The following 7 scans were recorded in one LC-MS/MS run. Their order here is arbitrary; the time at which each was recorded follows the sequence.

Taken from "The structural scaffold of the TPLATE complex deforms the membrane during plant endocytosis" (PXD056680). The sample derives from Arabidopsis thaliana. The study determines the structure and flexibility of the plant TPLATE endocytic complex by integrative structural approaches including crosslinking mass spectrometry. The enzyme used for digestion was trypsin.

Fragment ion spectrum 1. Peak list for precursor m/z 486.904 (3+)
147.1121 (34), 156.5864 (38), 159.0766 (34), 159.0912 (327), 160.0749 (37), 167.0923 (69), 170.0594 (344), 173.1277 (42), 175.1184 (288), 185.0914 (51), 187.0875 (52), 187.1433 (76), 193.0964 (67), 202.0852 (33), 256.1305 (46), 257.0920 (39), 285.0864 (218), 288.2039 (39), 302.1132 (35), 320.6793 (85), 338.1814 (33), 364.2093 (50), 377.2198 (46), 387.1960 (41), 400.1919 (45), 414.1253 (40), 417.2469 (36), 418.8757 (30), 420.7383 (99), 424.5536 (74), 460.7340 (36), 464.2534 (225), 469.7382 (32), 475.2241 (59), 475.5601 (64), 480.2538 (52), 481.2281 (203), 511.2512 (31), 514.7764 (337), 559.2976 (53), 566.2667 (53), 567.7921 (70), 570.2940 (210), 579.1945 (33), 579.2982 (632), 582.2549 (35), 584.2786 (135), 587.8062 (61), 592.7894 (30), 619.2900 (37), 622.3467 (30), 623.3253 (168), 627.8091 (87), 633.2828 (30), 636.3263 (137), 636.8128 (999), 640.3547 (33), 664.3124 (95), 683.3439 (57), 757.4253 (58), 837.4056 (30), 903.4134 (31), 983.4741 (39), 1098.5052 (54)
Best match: WDETSSIPRPDR [99%]
Peak annotations: 159.0912 Imm-W, 175.1184 y1, 302.1132 b2, 320.6793 y5²⁺, 377.2198 y6²⁺, 387.1960 y3, 420.7383 y7²⁺, 464.2534 y8²⁺, 481.2281 p-NH3³⁺, 514.7764 y9²⁺, 570.2940 y10-H2O²⁺, 579.2982 y10²⁺, 622.3467 y5-H2O, 623.3253 y5-NH3, 627.8091 y11-H2O²⁺, 636.8128 y11²⁺, 640.3547 y5
RT (min): 29.7

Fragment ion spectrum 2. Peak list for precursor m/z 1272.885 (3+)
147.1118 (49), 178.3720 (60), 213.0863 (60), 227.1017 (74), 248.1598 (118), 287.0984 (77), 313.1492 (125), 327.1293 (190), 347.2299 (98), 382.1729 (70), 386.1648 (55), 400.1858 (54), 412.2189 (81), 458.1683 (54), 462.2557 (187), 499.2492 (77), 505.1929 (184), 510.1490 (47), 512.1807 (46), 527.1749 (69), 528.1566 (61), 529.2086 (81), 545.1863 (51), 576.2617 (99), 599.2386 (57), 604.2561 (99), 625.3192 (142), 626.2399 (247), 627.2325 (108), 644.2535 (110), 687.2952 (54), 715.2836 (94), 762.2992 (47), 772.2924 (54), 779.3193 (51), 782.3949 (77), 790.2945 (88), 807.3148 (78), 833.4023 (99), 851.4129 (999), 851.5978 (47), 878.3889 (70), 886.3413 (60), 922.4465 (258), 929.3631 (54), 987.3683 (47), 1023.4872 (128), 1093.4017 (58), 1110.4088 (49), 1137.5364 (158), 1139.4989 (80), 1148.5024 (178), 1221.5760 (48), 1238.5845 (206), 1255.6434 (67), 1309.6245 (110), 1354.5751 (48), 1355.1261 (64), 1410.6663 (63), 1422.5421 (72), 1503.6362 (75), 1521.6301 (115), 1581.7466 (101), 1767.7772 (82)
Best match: EEDGNVYSESPSQVPDNMAGEGNTATNTAPEYDVTK [99%]
Peak annotations: 147.1118 y1, 213.0863 internal PD, 227.1017 internal PE, 248.1598 y2, 287.0984 internal DGN, 313.1492 internal PSQ, 327.1293 internal PDN, 347.2299 y3, 386.1648 internal DGNV, 412.2189 internal PSQV, 458.1683 internal PDNM, 462.2557 y4, 505.1929 internal PEYD, 527.1749 b5-H2O, 528.1566 b5-NH3, 529.2086 internal PDNMA, 545.1863 b5, 604.2561 internal PEYDV, 625.3192 y5, 626.2399 b6-H2O, 627.2325 b6-NH3, 644.2535 b6, 779.3193 a7, 790.2945 b7-NH3, 807.3148 b7, 833.4023 y7-H2O, 851.4129 y7, 922.4465 y8, 1023.4872 y9, 1093.4017 b10-NH3, 1110.4088 b10, 1137.5364 y10, 1139.4989 y22-H2O²⁺, 1148.5024 y22²⁺, 1221.5760 y11-NH3, 1238.5845 y11, 1309.6245 y12, 1410.6663 y13, 1422.5421 b13, 1503.6362 b14-H2O, 1521.6301 b14, 1581.7466 y15, 1767.7772 y17
RT (min): 77.6

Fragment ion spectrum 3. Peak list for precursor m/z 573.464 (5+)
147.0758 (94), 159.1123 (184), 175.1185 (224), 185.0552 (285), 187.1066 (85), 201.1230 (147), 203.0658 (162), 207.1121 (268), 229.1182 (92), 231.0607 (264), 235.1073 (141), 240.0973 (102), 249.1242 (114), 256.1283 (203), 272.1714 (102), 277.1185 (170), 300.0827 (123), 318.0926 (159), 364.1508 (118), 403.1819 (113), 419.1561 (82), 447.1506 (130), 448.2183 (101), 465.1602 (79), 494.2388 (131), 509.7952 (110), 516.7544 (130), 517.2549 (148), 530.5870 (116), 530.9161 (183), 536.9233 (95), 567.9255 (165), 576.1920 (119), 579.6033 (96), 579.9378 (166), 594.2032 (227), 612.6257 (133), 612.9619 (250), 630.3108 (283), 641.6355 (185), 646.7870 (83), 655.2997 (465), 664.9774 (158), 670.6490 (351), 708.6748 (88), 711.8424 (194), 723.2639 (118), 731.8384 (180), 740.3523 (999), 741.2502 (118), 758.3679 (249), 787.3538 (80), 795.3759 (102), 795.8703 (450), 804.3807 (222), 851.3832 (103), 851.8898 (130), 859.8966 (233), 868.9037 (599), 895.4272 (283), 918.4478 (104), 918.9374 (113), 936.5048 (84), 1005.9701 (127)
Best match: DDSFEFLSSVEQGLYNHHQGGGFHR [99%]
Peak annotations: 159.1123 internal SV-CO, 175.1185 y1, 187.1066 internal SV, 201.1230 internal LS, 203.0658 a2, 207.1121 internal SF-CO, 229.1182 internal VE, 231.0607 b2, 235.1073 internal SF, 249.1242 internal FE-CO, 277.1185 internal FE, 300.0827 b3-H2O, 318.0926 b3, 364.1508 internal SFE, 403.1819 internal HHQ, 447.1506 b4-H2O, 448.2183 y8²⁺, 465.1602 b4, 576.1920 b5-H2O, 579.6033 y15³⁺, 579.9378 y15³⁺ 13C, 594.2032 b5, 612.6257 y16³⁺, 612.9619 y16³⁺ 13C, 630.3108 y6, 641.6355 y17³⁺, 646.7870 y11-NH3²⁺, 655.2997 y11²⁺, 670.6490 y18³⁺, 711.8424 y12²⁺, 723.2639 b6-H2O, 731.8384 y13-NH3²⁺, 740.3523 y13²⁺, 758.3679 y7, 795.8703 y14-NH3²⁺, 804.3807 y14²⁺, 859.8966 y15-H2O²⁺, 868.9037 y15²⁺, 895.4272 y8
RT (min): 133.3

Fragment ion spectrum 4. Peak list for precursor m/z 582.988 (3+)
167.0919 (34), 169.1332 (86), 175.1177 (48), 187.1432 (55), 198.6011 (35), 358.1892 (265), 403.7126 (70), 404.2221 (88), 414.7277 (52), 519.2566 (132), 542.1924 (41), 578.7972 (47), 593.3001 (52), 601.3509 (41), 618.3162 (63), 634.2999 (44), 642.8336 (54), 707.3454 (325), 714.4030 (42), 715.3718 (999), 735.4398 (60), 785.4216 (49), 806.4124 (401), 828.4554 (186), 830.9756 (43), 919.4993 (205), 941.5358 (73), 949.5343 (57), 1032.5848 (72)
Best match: HLEVGGNVLLPVDTAGR [99%]
Peak annotations: 175.1177 y1, 358.1892 y7²⁺, 403.7126 b8²⁺, 404.2221 y4, 414.7277 y8²⁺, 519.2566 y5, 593.3001 b6, 618.3162 y6, 707.3454 b7, 715.3718 y7, 806.4124 b8, 828.4554 y8, 919.4993 b9, 941.5358 y9, 1032.5848 b10
RT (min): 80.1

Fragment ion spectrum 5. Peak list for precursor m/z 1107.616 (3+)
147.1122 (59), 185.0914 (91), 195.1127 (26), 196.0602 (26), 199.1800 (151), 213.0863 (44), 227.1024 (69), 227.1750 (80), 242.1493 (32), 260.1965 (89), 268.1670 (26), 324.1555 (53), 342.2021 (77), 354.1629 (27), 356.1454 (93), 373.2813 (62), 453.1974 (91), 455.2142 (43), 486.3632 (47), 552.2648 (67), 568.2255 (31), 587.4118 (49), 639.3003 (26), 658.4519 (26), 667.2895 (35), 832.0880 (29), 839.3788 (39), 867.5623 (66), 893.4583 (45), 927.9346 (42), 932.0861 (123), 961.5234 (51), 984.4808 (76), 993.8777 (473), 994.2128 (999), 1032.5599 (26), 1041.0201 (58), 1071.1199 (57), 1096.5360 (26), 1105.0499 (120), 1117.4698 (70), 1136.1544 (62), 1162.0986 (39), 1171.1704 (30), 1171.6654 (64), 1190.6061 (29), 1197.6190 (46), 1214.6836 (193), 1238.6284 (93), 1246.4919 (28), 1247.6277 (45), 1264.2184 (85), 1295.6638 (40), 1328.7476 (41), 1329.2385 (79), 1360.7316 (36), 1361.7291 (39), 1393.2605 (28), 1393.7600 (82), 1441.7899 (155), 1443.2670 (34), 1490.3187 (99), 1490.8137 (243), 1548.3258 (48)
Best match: LLDPPEEVSAEYDEPLRIELLQLATLLLK [99%]
Peak annotations: 147.1122 y1, 199.1800 a2, 227.1750 b2, 260.1965 y2, 324.1555 internal PPE, 342.2021 b3, 356.1454 internal PEE, 373.2813 y3, 453.1974 internal PPEE, 455.2142 internal PEEV, 486.3632 y4, 552.2648 internal PPEEV, 587.4118 y5, 639.3003 internal PPEEVS, 658.4519 y6, 867.5623 y15²⁺, 893.4583 b8, 932.0861 y16²⁺, 993.8777 y26³⁺, 994.2128 y26³⁺ 13C, 1071.1199 y18²⁺, 1171.1704 y20²⁺, 1171.6654 y20²⁺ 13C, 1214.6836 y21²⁺, 1264.2184 y22²⁺, 1328.7476 y23²⁺, 1329.2385 y23²⁺ 13C, 1393.2605 y24²⁺, 1393.7600 y24²⁺ 13C, 1441.7899 y25²⁺, 1490.3187 y26²⁺, 1490.8137 y26²⁺ 13C
RT (min): 168.1

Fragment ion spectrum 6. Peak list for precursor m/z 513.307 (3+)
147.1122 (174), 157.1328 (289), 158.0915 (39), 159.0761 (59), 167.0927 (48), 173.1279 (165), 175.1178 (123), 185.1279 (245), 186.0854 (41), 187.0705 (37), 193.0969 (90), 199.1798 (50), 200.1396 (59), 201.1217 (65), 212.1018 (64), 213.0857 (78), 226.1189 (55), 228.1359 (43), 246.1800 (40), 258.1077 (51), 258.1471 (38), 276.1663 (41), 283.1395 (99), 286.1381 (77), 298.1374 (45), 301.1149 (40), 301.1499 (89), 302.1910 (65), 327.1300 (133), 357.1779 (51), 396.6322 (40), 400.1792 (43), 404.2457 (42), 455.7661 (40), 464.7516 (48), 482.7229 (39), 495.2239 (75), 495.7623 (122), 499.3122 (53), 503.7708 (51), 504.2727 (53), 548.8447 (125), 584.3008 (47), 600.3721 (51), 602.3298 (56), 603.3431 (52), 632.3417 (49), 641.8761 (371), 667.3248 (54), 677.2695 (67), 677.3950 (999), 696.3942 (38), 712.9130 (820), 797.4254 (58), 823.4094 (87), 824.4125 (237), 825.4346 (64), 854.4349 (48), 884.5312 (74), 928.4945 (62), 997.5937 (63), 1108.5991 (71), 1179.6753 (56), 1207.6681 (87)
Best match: IAAGEVIQRPVSAVK [99%]
Peak annotations: 147.1122 y1, 157.1328 a2, 159.0761 internal SA, 185.1279 b2, 187.0705 internal GE, 246.1800 y2, 258.1077 internal AGE, 286.1381 internal GEV, 357.1779 internal AGEV, 404.2457 y4, 499.3122 y9²⁺, 548.8447 y10²⁺, 600.3721 y6, 641.8761 y12²⁺, 677.3950 y13²⁺, 696.3942 b14²⁺, 712.9130 y14²⁺, 884.5312 y8
RT (min): 39.4

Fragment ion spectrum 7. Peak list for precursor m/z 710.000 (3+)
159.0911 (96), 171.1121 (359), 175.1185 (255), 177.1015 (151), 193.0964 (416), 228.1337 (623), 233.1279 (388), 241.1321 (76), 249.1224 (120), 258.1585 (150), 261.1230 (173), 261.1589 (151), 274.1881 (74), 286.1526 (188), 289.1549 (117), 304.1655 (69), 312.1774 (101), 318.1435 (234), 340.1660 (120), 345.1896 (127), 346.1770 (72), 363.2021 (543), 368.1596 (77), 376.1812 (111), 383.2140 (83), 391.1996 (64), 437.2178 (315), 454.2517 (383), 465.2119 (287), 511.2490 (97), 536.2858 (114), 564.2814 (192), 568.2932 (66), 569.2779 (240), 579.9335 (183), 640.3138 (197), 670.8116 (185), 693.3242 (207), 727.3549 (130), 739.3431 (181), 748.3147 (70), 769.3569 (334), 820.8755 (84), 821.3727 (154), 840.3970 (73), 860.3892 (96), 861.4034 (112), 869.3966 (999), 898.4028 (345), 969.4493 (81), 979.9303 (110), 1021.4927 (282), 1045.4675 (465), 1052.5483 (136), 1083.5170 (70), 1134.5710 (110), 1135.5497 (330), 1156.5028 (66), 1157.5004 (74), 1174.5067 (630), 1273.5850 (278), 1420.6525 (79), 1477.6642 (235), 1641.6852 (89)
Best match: GLGYPYGFVEFEEADAAHR [99%]
Peak annotations: 171.1121 b2, 175.1185 y1, 228.1337 b3, 233.1279 internal YP-CO, 261.1230 internal YP, 304.1655 internal GFV, 312.1774 y2, 318.1435 internal GYP, 363.2021 a4, 368.1596 internal YGF, 376.1812 y7-H2O²⁺, 383.2140 y3, 391.1996 b4, 454.2517 y4, 465.2119 internal PYGF, 564.2814 internal PYGFV, 569.2779 y5, 640.3138 y6, 693.3242 internal PYGFVE, 739.3431 y13²⁺, 769.3569 y7, 820.8755 y14²⁺, 821.3727 y14²⁺ 13C, 860.3892 y15-H2O²⁺, 869.3966 y15²⁺, 898.4028 y8, 1045.4675 y9, 1083.5170 b10, 1156.5028 y10-H2O, 1157.5004 y10-H2O 13C, 1174.5067 y10, 1273.5850 y11, 1420.6525 y12, 1477.6642 y13
RT (min): 116.5